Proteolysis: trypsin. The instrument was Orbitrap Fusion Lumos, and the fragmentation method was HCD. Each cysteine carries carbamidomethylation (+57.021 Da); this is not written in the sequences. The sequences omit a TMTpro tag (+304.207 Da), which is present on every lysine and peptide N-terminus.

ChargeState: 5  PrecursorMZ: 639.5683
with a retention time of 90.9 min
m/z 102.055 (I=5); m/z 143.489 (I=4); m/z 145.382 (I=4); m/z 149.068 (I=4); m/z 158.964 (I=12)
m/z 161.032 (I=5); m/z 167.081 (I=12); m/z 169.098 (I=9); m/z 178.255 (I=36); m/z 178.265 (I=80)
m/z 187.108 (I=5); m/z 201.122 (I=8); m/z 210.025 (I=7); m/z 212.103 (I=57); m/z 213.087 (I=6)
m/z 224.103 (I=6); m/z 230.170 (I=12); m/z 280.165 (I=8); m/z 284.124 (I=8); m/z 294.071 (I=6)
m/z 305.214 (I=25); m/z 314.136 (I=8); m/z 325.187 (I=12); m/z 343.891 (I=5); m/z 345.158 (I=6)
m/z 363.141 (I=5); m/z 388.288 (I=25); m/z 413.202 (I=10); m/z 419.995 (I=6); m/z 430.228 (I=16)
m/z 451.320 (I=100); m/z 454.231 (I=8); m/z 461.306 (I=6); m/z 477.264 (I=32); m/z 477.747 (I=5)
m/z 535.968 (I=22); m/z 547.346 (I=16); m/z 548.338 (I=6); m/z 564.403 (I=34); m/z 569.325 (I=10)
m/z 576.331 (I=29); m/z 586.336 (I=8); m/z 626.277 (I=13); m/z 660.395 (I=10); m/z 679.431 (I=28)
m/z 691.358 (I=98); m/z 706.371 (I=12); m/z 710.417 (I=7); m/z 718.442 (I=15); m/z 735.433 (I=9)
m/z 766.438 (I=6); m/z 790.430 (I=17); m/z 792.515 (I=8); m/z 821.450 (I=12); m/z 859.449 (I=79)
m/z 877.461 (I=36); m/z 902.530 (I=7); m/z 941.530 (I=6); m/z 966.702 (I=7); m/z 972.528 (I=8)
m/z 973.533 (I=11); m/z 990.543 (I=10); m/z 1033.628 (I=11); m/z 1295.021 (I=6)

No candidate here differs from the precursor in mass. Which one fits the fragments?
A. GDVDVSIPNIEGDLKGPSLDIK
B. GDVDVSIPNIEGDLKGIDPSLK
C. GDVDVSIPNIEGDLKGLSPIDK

A, that is, GDVDVSIPNIEGDLKGPSLDIK.

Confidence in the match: very high
Assigned peaks:
102.055  immonium E
169.098  internal-VS-H2O
187.108  internal-VS
201.122  internal-SI
212.103  internal-PN
305.214  intact tag
325.187  internal-IPN
413.202  internal-PSLD
451.320  y1
454.231  internal-PNIE
477.264  b2
548.338  a3
564.403  y2
576.331  b3
626.277  internal-PNIEGD
679.431  y3
691.358  b4
718.442  internal-GDLK
735.433  y15+++
790.430  b5
792.515  y4
859.449  b6-H2O
877.461  b6
972.528  b7-H2O
990.543  b7
1033.628  y7